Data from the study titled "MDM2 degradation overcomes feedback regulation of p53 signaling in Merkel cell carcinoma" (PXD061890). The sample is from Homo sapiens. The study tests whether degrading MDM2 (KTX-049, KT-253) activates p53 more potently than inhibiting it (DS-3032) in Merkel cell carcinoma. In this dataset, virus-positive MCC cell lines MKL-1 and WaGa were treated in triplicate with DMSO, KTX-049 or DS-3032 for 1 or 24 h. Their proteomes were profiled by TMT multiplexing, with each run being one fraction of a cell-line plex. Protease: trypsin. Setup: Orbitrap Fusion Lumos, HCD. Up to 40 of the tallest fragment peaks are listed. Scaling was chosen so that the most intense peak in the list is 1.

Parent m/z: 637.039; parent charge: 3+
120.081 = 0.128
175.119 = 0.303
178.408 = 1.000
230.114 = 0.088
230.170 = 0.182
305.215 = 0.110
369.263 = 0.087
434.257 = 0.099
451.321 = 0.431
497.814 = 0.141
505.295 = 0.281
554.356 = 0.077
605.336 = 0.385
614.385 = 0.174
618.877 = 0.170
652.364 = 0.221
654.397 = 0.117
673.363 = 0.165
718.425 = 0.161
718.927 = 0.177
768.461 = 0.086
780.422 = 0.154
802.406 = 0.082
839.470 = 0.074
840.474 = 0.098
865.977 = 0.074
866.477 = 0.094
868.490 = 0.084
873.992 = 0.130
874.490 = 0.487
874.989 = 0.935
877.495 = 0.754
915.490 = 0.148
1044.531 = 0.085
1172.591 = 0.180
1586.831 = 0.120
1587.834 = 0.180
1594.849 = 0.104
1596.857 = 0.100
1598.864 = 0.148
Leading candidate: (+304.21)-K(+304.21)QELEAQVAER [99%]
Share of listed intensity explained: 23%; Bond coverage: 8 of 10; From protein: Trichoplein keratin filament-binding protein (TCHP, Q9BT92); Residues: 434-444; Measured neutral mass: 1908.095 Da; Order not shown by the fragments: V8-E10
Labelled peaks: 175.119 [y1], 673.363 [y6], 802.406 [y7], 915.490 [y8], 1044.531 [y9], 1172.591 [y10], 369.263 [b1^2], 497.814 [b3^2], 554.356 [b4^2], 618.877 [b5^2], 654.397 [b6^2], 718.425 [b7^2], 305.215 [whole tag], 718.927 [b7^2 13C]